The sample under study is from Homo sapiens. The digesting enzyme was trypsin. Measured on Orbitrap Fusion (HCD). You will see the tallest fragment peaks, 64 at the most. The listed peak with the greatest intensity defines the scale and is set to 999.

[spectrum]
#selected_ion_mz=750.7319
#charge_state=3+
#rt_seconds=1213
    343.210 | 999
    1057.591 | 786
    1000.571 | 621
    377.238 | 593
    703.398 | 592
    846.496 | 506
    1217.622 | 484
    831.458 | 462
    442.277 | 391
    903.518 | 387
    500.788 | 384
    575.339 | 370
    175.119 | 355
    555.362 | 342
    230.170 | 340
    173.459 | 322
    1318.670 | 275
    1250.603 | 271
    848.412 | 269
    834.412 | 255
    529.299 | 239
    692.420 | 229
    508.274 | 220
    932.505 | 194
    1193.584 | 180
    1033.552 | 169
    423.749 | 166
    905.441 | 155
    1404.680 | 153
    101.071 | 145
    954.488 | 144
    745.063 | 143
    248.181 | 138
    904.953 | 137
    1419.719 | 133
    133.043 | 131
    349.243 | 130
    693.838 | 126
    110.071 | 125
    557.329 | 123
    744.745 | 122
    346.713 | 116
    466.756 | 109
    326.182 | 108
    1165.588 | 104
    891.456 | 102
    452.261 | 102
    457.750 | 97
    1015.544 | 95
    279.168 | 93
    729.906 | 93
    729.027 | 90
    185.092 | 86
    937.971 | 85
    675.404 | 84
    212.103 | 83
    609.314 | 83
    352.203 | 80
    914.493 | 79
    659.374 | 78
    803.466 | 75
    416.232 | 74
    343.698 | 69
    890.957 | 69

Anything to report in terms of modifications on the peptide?
Yes. Mods: a TMT 6/10/11-plex tag on the N-terminus and carbamidomethylation on C8.

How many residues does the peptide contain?
19 residues.

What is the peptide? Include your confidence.
[+229.1629]-FPTQQTTC[+57.0215]GPGPGHLVPAR
Chance of being right: 90%

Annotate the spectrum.
101.071,imm Q
110.071,imm H
133.043,imm C(cam)
175.119,y1
212.103,internal GPG
230.170,cleaved tag
326.182,y3-NH3
343.210,y3
346.713,y6(2+)
349.243,a1
377.238,b1
423.749,y8(2+)
442.277,y4
452.261,y9(2+)
500.788,y10(2+)
529.299,y11(2+)
555.362,y5
557.329,b3-H2O
575.339,b3
609.314,y12(2+)
675.404,a4
692.420,y6
703.398,b4
803.466,a5
831.458,b5
846.496,y8
848.412,b14(2+)
903.518,y9
904.953,b15(2+)
914.493,b6-H2O
932.505,b6
954.488,b16(2+)
1000.571,y10
1015.544,b7-H2O
1033.552,b7
1057.591,y11
1165.588,a8
1193.584,b8
1217.622,y12
1250.603,b9
1318.670,y13
1404.680,b11
1419.719,y14

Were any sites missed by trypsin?
Zero.

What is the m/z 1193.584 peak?
m/z 1193.584: b8, the first 8 residues (FPTQQTTC), charge 1+.

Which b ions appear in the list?
b1, b3, b4, b5, b6, b7, b8, b9, b11, b14, b15 and b16.